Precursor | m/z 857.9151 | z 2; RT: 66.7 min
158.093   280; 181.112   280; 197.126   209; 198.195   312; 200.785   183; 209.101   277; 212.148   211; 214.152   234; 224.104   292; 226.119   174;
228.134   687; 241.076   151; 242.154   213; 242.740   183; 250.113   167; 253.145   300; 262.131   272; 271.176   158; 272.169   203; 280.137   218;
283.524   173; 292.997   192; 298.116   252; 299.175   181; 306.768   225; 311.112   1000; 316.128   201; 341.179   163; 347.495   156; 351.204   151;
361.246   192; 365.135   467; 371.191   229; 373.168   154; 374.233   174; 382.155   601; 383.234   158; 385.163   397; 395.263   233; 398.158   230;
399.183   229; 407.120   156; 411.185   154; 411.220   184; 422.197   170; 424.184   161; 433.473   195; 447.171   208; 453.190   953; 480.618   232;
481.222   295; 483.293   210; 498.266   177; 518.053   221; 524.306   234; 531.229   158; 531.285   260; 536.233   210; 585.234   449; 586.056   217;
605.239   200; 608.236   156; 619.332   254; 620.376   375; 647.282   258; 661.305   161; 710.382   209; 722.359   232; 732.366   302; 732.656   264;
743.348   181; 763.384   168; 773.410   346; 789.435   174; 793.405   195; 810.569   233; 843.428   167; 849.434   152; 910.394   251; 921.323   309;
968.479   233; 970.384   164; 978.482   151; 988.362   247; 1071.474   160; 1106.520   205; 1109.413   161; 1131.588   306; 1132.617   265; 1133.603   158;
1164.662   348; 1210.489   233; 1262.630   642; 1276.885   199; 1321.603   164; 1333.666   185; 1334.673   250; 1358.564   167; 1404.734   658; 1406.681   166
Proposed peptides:
1. [+42.0106]-MHAAMSESELQLVAR, strong
Mods: acetylation on the N-terminus
Formula: C71H119N21O24S2
Intensity explained: 19%
Bonds covered: 4 of 14
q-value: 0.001
Interpreted peaks:
158.093,y1-17
311.112,b2
382.155,b3
453.190,b4
1131.588,y10
1262.630,y11
1333.666,y12
1334.673,y12+i
1404.734,y13

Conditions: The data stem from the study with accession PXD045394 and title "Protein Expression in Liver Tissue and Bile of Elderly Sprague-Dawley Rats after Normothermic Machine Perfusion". Derived from Rattus norvegicus. The enzyme used for digestion was trypsin. Mass spectrometer: impact II.